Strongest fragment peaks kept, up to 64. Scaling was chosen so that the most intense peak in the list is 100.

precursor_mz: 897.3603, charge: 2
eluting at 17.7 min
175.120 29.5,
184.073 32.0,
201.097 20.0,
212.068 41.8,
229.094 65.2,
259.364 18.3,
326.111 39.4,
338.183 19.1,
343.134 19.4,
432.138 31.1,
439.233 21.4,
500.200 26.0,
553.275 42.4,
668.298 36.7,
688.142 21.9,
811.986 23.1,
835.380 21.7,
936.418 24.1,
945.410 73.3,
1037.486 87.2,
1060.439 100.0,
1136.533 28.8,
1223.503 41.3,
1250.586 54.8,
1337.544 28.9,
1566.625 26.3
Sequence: NNNNNYDNYDNTYR - 99%
Modifications: none | Chemical formula: C73H100N24O30 | Error: +1.3 ppm | Backbone bonds with an ion: 11 of 13 | Neutral mass: 1792.706 Da
Assigned peaks: y1 175.12; a2 201.10; b2-NH3 212.07; b2 229.09; b3-NH3 326.11; y2 338.18; b3 343.13; y3 439.23; y4 553.28; y5 668.30; y7 945.41; y8 1060.44; y9 1223.50; y10 1337.54

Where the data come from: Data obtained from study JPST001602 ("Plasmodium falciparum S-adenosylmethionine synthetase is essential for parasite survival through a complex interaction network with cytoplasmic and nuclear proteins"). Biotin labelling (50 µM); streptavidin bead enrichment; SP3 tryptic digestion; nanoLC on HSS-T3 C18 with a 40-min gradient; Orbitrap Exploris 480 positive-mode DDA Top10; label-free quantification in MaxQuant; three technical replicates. The sample: organism: Plasmodium falciparum; strain: NF54; extract: streptavidin pull-down of biotinylated proteins; method: nanoLC-MS/MS Orbitrap Exploris 480 DDA positive mode. The digest was prepared with trypsin. Fragmentation mode: HCD.